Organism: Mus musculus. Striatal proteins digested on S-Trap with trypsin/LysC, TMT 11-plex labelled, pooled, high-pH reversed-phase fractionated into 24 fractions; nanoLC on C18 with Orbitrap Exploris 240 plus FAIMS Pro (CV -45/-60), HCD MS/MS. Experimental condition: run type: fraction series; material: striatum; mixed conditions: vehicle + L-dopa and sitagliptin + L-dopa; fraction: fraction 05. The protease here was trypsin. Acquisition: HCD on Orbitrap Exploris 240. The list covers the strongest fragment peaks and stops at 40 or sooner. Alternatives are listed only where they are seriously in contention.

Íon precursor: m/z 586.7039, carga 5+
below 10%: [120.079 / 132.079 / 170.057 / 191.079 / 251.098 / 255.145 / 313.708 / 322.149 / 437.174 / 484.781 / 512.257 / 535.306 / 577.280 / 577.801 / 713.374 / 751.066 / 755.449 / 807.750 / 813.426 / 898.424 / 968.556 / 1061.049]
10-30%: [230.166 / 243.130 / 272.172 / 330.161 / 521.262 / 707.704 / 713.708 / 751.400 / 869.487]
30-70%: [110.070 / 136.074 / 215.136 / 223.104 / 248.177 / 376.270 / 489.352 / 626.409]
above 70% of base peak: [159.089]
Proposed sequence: (tmt)-LESYWIEAQTLC(cam)HTVNEHLK(tmt)
Certainty: 0.90
PTMs: a TMT 6/10/11-plex tag on the N-terminus, carbamidomethylation on C12 and a TMT 6/10/11-plex tag on K20
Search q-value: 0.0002
Protein: Neurabin-1 (Ppp1r9a, H3BJD6)
Organism: Mus musculus
Measured neutral mass: 2928.483 Da
Order not fixed by the main ion series: L1-H13
Matched peaks: y1 = 376.270, y2 = 489.352, y3 = 626.409, y3^2+ = 313.708, y4 = 755.449, y5 = 869.487, y6 = 968.556, y6^2+ = 484.781, y7^2+ = 535.306, int(TL) = 215.136, int(SY-CO) = 223.104, int(IE) = 243.130, int(SY) = 251.098, int(SYW) = 437.174, imm. H = 110.070, imm. Y = 136.074, imm. W = 159.089, intact tag = 230.166